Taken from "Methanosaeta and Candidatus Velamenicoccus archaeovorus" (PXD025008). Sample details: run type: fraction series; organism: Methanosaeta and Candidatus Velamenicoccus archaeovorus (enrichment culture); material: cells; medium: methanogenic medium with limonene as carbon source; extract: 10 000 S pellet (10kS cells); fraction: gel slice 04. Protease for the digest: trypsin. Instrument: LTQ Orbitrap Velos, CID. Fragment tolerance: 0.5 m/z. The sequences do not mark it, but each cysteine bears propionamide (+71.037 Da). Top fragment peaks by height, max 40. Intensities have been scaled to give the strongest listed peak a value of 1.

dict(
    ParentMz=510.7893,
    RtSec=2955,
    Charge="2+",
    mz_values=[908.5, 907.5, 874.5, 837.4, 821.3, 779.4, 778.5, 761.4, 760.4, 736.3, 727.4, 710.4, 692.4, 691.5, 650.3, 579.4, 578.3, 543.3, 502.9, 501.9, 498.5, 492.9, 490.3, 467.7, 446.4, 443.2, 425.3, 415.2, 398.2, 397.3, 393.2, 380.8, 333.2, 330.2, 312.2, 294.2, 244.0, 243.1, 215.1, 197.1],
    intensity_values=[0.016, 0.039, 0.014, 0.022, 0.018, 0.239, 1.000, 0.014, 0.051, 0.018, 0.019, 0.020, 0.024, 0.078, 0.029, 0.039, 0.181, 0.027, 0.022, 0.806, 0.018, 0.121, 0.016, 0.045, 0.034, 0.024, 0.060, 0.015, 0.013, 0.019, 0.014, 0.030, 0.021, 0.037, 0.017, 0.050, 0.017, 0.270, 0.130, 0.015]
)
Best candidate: LESIANVFK, 99%
PTMs: none; Chemical formula: C47H77N11O14; Precursor mass error: -1.1 ppm; Share of listed intensity explained: 86%; Bonds covered: 7 of 8; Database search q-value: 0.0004; Order not shown by the fragments: A5-N6
Annotated peaks:
294.2	y(2)
393.2	y(3)
578.3	y(5)
691.5	y(6)
778.5	y(7)
907.5	y(8)
243.1	b(2)
330.2	b(3)
443.2	b(4)
727.4	b(7)
874.5	b(8)
760.4	y(7)-H2O
380.8	y(7)-H2O^2
425.3	b(4)-H2O
215.1	a(2)
501.9	precursor-H2O^2
579.4	y(5) 13C
692.4	y(6) 13C
779.4	y(7) 13C
908.5	y(8) 13C